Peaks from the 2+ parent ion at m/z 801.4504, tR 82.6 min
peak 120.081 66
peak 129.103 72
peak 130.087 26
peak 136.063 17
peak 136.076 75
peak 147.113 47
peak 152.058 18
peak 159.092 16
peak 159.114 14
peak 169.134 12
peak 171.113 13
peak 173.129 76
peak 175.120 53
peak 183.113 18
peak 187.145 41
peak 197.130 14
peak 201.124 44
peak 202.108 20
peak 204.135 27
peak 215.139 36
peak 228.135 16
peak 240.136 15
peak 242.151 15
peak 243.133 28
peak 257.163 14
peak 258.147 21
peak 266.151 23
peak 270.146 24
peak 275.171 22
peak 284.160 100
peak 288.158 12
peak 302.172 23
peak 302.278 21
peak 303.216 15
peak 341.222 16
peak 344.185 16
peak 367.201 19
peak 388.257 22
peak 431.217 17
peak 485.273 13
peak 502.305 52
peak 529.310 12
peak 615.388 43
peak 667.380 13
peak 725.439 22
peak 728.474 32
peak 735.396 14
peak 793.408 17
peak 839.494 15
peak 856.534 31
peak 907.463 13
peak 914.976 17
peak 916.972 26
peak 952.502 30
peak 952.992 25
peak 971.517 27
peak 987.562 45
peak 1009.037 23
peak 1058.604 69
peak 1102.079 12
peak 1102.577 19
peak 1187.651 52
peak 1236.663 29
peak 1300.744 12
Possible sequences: {"LSTLEAMQILNLQK": "confident, 99%"}
PTMs: none
Formula: C70H124N18O22S
Mass error: +0.3 ppm
Share of listed intensity explained: 58%
Cleavages seen: 12 of 13
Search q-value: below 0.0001
Measured neutral mass: 1600.886 Da
Peak annotations:
peak 120.081 66 = ?
peak 129.103 72 = y1-18
peak 130.087 26 = y1-17
peak 136.063 17 = ?
peak 136.076 75 = ?
peak 147.113 47 = y1
peak 152.058 18 = ?
peak 159.092 16 = ?
peak 159.114 14 = ?
peak 169.134 12 = ?
peak 171.113 13 = ?
peak 173.129 76 = a2
peak 175.120 53 = ?
peak 183.113 18 = b2-18
peak 187.145 41 = internal-TL-28
peak 197.130 14 = internal-TL-18
peak 201.124 44 = b2
peak 202.108 20 = ?
peak 204.135 27 = ?
peak 215.139 36 = internal-TL
peak 228.135 16 = internal-LN
peak 240.136 15 = ?
peak 242.151 15 = internal-QI
peak 243.133 28 = internal-LE
peak 257.163 14 = y2-18
peak 258.147 21 = y2-17
peak 266.151 23 = ?
peak 270.146 24 = ?
peak 275.171 22 = y2
peak 284.160 100 = b3-18
peak 288.158 12 = ?
peak 302.172 23 = b3
peak 302.278 21 = ?
peak 303.216 15 = ?
peak 341.222 16 = internal-ILN
peak 344.185 16 = internal-TLE
peak 367.201 19 = ?
peak 388.257 22 = y3
peak 431.217 17 = internal-STLE
peak 485.273 13 = y4-17
peak 502.305 52 = y4
peak 529.310 12 = ?
peak 615.388 43 = y5
peak 667.380 13 = ?
peak 725.439 22 = ?
peak 728.474 32 = y6
peak 735.396 14 = ?
peak 793.408 17 = ?
peak 839.494 15 = y7-17
peak 856.534 31 = y7
peak 907.463 13 = ?
peak 914.976 17 = ?
peak 916.972 26 = ?
peak 952.502 30 = ?
peak 952.992 25 = ?
peak 971.517 27 = ?
peak 987.562 45 = y8
peak 1009.037 23 = ?
peak 1058.604 69 = y9
peak 1102.079 12 = ?
peak 1102.577 19 = ?
peak 1187.651 52 = y10
peak 1236.663 29 = ?
peak 1300.744 12 = y11

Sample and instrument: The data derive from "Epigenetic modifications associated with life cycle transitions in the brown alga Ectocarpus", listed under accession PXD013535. The sample was prepared from Ectocarpus siliculosus. The sample: strain: Ec32; material: histones from isolated nuclei; extract: acid-extracted histones, SDS-PAGE gel band, protease digest. Peptides were produced with trypsin as the protease. Spectra were recorded on Q Exactive HF-X using HCD fragmentation.